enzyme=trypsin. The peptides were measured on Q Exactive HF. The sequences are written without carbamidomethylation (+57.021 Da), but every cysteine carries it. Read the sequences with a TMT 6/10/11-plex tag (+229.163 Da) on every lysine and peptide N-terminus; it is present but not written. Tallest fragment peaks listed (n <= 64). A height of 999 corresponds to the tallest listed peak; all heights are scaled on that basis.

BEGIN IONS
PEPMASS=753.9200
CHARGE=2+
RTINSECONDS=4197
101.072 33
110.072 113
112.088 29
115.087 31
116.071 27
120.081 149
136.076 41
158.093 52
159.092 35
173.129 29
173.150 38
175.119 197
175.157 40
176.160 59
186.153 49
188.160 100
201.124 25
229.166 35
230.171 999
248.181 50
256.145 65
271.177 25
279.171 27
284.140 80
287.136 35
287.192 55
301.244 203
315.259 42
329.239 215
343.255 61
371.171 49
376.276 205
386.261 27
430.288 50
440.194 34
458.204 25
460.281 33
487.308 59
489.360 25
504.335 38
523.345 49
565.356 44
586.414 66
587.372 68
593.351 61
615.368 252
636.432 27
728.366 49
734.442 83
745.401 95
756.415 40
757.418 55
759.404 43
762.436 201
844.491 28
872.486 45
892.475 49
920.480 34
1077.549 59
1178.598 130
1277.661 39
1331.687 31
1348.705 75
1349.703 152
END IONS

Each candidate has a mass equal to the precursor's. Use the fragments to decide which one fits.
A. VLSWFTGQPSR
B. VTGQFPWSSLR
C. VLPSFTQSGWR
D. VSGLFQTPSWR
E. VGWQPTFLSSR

VTGQFPWSSLR, labeled B. The number of matched b and y ions is 3 for A, 10 for B, 3 for C, 3 for D and 4 for E.

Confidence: 0.99
Interpreted peaks: 175.119 y1, 745.401 y6, 892.475 y7, 1077.549 y9, 1178.598 y10, 329.239 b1, 430.288 b2, 487.308 b3, 615.368 b4, 762.436 b5, 158.093 y1-NH3, 271.177 y2-NH3, 301.244 a1, 587.372 a4, 734.442 a5, 287.136 int(TGQ), 371.171 int(PWS), 458.204 int(PWSS), 101.072 imm(Q), 112.088 imm(R-NH3), 120.081 imm(F), 159.092 imm(W), 230.171 tag ion